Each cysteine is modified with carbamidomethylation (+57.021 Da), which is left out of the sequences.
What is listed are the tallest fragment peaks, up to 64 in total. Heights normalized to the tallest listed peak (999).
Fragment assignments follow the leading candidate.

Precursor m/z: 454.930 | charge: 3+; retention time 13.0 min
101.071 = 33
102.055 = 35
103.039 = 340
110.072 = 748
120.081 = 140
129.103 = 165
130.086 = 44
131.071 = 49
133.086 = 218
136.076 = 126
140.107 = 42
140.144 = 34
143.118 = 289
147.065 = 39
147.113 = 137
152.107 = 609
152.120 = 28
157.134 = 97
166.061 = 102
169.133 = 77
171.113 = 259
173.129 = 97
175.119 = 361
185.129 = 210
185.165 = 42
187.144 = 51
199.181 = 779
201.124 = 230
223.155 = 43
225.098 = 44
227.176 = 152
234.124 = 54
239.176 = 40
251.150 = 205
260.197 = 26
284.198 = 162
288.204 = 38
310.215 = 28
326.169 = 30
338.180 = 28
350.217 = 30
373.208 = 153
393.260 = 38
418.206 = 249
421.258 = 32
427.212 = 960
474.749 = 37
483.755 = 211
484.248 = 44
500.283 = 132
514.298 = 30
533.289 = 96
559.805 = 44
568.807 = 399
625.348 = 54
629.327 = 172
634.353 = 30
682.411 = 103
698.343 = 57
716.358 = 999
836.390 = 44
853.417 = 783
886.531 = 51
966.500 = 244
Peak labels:
102.055: imm(E)
110.072: imm(H)
143.118: internal-AV-28
157.134: internal-IA-28
171.113: internal-AV
175.119: y(1)
185.129: internal-IA
199.181: a(2)
223.155: internal-IH-28
225.098: internal-HS
227.176: b(2)
251.150: internal-IH
284.198: internal-IAV
326.169: internal-EK[Crotonyl]
338.180: internal-IHS
350.217: internal-VIH
418.206: y(6)-18(2+)
421.258: internal-AVIH
427.212: y(6)(2+)
474.749: y(7)-18(2+)
483.755: y(7)(2+)
500.283: y(3)
533.289: y(8)(2+)
559.805: y(9)-18(2+)
568.807: y(9)(2+)
625.348: y(10)(2+)
629.327: y(4)
698.343: y(5)-18
716.358: y(5)
836.390: y(6)-17
853.417: y(6)
966.500: y(7)
Peptide: IIAVIHSEK[Crotonyl]ER
ID confidence: almost certain, 99%
Monoisotopic mass: 1361.7667 Da
Bond coverage: 9 of 10
Source protein: Exoribonuclease 2 (rnb, Q8X7D6)
Location: 60-70
Neutral mass: 1361.768 Da

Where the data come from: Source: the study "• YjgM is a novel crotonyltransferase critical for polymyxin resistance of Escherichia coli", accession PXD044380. This one is from Escherichia coli. Sample conditions: material: whole-cell protein; genotype: wild type; extract: crotonyl-lysine peptide enrichment. For digestion, trypsin was used. The fragmentation method was HCD, and the measurements were made on Q Exactive.